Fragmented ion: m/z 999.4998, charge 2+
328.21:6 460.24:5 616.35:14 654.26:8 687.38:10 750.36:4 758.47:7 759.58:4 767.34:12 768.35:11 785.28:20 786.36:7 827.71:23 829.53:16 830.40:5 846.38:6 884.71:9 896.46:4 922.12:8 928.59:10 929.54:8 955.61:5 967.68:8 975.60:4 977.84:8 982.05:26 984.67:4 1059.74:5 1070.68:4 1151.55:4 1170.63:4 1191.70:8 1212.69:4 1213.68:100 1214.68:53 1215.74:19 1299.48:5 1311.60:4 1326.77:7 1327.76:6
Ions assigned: 460.24 = y4 | 616.35 = y6 | 687.38 = y7 | 758.47 = y8 | 829.53 = y9 | 928.59 = y10 | 1059.74 = y11 | 1213.68 = y13 | 1326.77 = y14 | 827.71 = y17²⁺ | 884.71 = y18²⁺ | 785.28 = b7 | 1311.60 = b13 | 328.21 = b3-NH3 | 654.26 = b6-H2O | 767.34 = b7-H2O | 1151.55 = b11-H2O | 759.58 = y8 13C | 786.36 = b7 13C | 830.40 = y9 13C | 929.54 = y10 13C | 1214.68 = y13 13C | 1327.76 = y14 13C
Putative peptide: ETNPDDLPGMVAAAGVLTAR 0.99
PTMs: none
Molecular formula: C84H140N24O30S
Matched intensity: 72%
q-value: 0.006
Order taken from the database: E1-T2, P4-D6, P8-G9, G15-V16, L17-R20

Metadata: Sample details: organism: Homo sapiens; material: ancient dental calculus. Enzyme used for proteolysis: trypsin. The fragment scans are low resolution (about ±0.5 m/z).